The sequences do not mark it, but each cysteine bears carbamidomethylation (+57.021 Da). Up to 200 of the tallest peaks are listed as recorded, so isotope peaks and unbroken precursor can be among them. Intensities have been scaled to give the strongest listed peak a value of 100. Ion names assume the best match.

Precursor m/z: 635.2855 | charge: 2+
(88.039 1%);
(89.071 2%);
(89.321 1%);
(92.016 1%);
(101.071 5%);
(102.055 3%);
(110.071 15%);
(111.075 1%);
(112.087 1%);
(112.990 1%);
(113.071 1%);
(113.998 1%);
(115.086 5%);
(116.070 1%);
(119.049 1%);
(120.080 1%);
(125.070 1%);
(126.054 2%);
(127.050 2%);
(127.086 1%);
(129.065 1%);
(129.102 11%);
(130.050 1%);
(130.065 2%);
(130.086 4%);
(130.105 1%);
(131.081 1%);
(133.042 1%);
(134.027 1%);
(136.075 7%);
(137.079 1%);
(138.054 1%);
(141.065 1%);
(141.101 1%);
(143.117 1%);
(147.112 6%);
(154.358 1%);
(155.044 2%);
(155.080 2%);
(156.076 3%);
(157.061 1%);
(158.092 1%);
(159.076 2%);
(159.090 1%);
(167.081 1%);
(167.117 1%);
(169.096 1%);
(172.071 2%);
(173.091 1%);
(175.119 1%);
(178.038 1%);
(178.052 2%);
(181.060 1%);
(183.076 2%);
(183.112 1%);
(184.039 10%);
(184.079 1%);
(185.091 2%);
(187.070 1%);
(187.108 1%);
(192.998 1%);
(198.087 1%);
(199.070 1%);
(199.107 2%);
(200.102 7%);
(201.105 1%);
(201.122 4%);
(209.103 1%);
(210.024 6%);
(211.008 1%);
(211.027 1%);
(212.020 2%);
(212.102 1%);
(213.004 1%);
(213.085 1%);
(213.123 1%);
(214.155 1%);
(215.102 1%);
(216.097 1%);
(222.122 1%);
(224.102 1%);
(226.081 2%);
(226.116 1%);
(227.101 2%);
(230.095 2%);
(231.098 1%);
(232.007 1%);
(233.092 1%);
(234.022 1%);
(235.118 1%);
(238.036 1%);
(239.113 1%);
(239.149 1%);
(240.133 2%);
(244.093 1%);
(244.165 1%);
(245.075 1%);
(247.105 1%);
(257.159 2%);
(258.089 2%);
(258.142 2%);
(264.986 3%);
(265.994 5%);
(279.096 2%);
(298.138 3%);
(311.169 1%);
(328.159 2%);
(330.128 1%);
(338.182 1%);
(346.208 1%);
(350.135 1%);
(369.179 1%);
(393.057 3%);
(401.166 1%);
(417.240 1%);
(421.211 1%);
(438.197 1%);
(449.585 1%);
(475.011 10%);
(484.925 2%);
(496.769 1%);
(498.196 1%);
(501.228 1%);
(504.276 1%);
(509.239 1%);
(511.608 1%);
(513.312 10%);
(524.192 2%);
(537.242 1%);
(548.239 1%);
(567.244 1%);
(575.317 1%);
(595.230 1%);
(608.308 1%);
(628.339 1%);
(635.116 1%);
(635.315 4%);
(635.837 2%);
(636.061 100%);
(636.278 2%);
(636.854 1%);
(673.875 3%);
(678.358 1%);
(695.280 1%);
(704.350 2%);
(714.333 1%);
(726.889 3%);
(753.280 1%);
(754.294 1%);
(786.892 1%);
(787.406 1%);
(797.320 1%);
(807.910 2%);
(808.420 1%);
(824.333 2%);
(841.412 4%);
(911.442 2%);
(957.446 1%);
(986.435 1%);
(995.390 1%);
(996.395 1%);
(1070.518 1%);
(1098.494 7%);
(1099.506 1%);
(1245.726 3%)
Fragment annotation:
101.071,immonium Q
102.055,immonium E
110.071,immonium H
111.075,immonium H isotope
129.102,y_1-H2O
130.086,y_1-NH3
133.042,immonium C(cam)
147.112,y_1
155.044,b_2-NH3
172.071,b_2
257.159,y_2-H2O
258.142,y_2-NH3
346.208,y_3
417.240,y_4
421.211,y_8^2
498.196,b_10^2
501.228,y_9^2
504.276,y_5
524.192,int(PCHE)
575.317,y_6
595.230,int(PCHEA)
704.350,y_7
841.412,y_8
995.390,b_10
996.395,b_10 isotope
1098.494,y_10
1099.506,y_10 isotope
Rank 1: GNPCHEASAAQK (confidence 99%)
Calculated mass: 1268.5568 Da
Bond coverage: 10 of 11
Protein: Dermcidin (DCD, P81605)
Organism: Homo sapiens
Residues whose order the peaks leave open: G1-N2

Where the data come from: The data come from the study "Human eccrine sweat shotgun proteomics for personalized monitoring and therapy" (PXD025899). The biological material was derived from Homo sapiens. Enzyme used for proteolysis: trypsin. Measured on Q Exactive Plus. Multiply charged fragments may be listed at their singly charged m/z, since the data were charge-deconvoluted.